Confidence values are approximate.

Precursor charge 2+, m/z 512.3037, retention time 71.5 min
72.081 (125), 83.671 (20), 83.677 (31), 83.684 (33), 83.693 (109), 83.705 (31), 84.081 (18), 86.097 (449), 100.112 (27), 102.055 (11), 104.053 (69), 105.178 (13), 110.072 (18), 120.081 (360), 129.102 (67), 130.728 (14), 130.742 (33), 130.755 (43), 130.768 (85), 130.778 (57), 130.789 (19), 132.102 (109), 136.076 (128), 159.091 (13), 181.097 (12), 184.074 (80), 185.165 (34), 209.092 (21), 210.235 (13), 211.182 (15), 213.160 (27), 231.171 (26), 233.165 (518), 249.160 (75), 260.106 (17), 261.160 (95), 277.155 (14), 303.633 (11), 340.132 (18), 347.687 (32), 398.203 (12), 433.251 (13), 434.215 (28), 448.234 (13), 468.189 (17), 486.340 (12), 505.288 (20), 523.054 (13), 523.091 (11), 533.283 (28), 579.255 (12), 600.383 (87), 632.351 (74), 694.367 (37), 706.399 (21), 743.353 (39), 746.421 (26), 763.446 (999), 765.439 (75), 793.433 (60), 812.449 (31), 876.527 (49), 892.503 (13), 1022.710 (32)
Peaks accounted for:
V immonium	72.081
L/I immonium	86.097
F immonium	120.081
y1	132.102
Y immonium	136.076
y2-H2O	213.160
y2	231.171
a2	233.165
internal IY-CO	249.160
b2	261.160
internal IY	277.155
b5++	347.687
internal YNR	434.215
y4	486.340
internal YNRV	533.283
y5	600.383
b5	694.367
y6-NH3	746.421
y6	763.446
a6	765.439
b6	793.433
y7	876.527
b7	892.503
Suggested sequence: FIYNRVVL [near certain]
Chemical formula: C50H78N12O11
Precursor mass error: +1.5 ppm
Intensity explained: 73%
Backbone bonds with an ion: 7 of 7
Protein: Coatomer subunit gamma-1 (COPG1, Q9Y678)
Protein's organism: Homo sapiens
Observed mass: 1022.593 Da

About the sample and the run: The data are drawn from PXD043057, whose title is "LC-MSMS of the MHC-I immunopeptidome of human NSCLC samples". This sample is of Homo sapiens origin. Conditions of this sample: material: lung tumor tissue; clinical group: non-small cell lung carcinoma; extract: MHC class I immunoprecipitation (W6/32), eluted peptides. The spectra come from peptides that were not subjected to protease digestion. Data acquired on orbitrap.